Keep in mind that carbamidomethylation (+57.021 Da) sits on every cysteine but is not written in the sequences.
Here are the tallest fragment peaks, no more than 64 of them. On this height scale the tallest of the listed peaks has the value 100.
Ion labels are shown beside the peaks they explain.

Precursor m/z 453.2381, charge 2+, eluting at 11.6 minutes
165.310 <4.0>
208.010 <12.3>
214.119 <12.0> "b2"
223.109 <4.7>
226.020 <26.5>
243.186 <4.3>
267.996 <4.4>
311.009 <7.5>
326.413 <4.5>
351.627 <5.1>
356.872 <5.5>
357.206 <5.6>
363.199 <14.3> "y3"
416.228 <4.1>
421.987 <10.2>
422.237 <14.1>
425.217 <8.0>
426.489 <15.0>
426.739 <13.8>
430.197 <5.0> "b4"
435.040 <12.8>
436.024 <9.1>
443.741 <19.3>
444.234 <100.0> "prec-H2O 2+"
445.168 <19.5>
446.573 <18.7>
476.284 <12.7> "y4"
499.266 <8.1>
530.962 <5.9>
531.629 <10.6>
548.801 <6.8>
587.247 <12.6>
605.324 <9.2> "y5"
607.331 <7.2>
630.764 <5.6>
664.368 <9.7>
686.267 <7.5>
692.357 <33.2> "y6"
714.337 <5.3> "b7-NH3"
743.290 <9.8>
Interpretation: VNSEISTR
Confidence in the match: 98%
Mods: none
Elemental formula: C36H64N12O15
Monoisotopic mass: 904.4614 Da
Matched intensity: 38%
Backbone bonds with an ion: 4 of 7
Cleavage: one end was not made by the enzyme

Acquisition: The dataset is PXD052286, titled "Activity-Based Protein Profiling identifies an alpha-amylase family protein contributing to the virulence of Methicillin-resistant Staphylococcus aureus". The sample was prepared from Staphylococcus aureus. Experimental condition: strain: USA300 JE2; material: cells; medium: tryptic soy agar with 100 mM MgCl2; time: 24 h growth; extract: streptavidin enrichment of probe-labelled proteins. Peptides were generated by digestion with trypsin. Acquired on LTQ Orbitrap with CID.